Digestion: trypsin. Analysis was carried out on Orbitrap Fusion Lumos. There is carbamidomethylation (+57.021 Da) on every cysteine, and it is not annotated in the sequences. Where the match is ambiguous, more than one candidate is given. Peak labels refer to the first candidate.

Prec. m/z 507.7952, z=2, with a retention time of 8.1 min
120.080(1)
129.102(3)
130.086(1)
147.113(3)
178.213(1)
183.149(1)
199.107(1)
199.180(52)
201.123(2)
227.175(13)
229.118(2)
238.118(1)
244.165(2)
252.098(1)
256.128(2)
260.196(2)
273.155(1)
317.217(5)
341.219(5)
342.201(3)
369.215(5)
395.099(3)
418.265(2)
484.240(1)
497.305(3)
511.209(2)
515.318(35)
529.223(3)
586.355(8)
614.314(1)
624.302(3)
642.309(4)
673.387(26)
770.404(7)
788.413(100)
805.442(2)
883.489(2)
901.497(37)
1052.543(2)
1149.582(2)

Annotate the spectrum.
* 147.11 = y1
* 260.20 = y2
* 317.22 = y3
* 418.27 = y4
* 515.32 = y5
* 586.36 = y6
* 673.39 = y7
* 788.41 = y8
* 901.50 = y9
* 227.18 = b2
* 342.20 = b3
* 129.10 = y1-18
* 130.09 = y1-17
* 497.31 = y5-18
* 770.40 = y8-18
* 883.49 = y9-18
* 199.18 = a2
* 199.11 = internal PT
* 201.12 = internal LD-28
* 229.12 = internal LD
* 238.12 = internal SAP-18
* 256.13 = internal SAP
* 369.22 = internal PTGI

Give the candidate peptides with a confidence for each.
1. ILDSAPTGIK 99%

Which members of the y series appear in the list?
y1, y2, y3, y4, y5, y6, y7, y8 and y9.

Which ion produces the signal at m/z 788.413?
Peak m/z 788.413 -> y8: the last 8 residues (DSAPTGIK), charge 1+.